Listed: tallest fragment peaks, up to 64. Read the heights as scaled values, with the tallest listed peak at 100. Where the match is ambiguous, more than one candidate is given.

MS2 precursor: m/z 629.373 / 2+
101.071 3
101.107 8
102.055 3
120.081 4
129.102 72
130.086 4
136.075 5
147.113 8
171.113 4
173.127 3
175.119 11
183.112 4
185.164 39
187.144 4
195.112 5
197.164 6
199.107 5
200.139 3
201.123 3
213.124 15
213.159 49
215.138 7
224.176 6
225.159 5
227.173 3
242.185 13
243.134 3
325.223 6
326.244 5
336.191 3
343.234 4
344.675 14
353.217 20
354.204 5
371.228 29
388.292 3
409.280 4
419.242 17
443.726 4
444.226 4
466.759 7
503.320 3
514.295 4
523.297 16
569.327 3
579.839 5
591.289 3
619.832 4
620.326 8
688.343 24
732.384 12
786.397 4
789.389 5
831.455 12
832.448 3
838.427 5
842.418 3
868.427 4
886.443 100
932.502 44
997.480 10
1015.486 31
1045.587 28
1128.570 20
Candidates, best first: {"VLITVNDDKIK": "99%"}
Modified residues: none | Elemental formula: C56H100N14O18 | Intensity explained: 44% | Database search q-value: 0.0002 | Protein match: Uncharacterized protein (AXG93_2024s1060, A0A176VJA8) | Location: 145-155 | Organism: Marchantia polymorpha | Precursor neutral mass: 1256.731 Da
Annotation:
129.102,y_1-H2O
213.159,b_2
932.502,y_8
185.164,a_2
1045.587,y_9
523.297,y_9++
242.185,y_2-H2O
831.455,y_7
732.384,y_6
147.113,y_1
101.107,K immonium
466.759,y_8++
579.839,y_10++
326.244,b_3
514.295,y_9-H2O++
409.280,b_4-H2O
130.086,y_1-NH3
503.320,y_4
388.292,y_3

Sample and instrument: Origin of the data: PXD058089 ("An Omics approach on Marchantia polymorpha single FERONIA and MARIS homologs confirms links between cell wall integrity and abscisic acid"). Sampled organism(s): Marchantia polymorpha. The sample: run type: fraction series; material: thallus with rhizoids; pooled conditions: Tak-1, Tak-2, Mpfer-1, Mpmri-1; extract: strong cation exchange fractionation; fraction: SCX fraction 7. Protease: trypsin. Mass spectrometer: Q Exactive Plus. Fragmentation method: HCD.